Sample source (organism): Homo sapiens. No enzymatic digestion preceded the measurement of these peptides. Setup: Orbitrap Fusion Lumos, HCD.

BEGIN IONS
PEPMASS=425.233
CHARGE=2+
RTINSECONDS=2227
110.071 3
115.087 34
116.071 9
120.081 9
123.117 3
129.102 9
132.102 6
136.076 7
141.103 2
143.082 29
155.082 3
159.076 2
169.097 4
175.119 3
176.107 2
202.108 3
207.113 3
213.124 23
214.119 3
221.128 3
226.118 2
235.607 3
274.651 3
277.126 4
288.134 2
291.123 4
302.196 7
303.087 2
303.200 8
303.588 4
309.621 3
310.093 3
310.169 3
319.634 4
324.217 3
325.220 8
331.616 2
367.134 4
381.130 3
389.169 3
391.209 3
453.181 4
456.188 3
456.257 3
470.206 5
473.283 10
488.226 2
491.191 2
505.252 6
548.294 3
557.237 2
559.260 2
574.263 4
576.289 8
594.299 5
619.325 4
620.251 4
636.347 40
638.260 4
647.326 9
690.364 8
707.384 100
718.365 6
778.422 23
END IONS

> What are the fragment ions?
y1 +L 132.10 | y4 +RNA 473.28 | y5 +Y 636.35 | y6 +A 707.38 | y7 +A 778.42 | b2 +AA 143.08 | b3 +A 214.12 | b6 +YRN 647.33 | b7 +A 718.37 | y4-NH3 456.26 | y5-NH3 619.33 | y6-NH3 690.36 | a2 115.09 | internal-AYR 391.21 | internal-AYRN 505.25 | imm Y 136.08

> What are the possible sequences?
AAAYRNAL
Chance of being right: 0.99

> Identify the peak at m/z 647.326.
For m/z 647.326, the assignment is b6: the first 6 residues (AAAYRN), charge 1+.

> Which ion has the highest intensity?
The signal at m/z 707.384 is annotated y6: the last 6 residues (AYRNAL), charge 1+.

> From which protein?
Cytochrome b-c1 complex subunit 2, mitochondrial (UQCRC2, P22695), residues 179 to 186.

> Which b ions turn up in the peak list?
b2, b3, b6 and b7.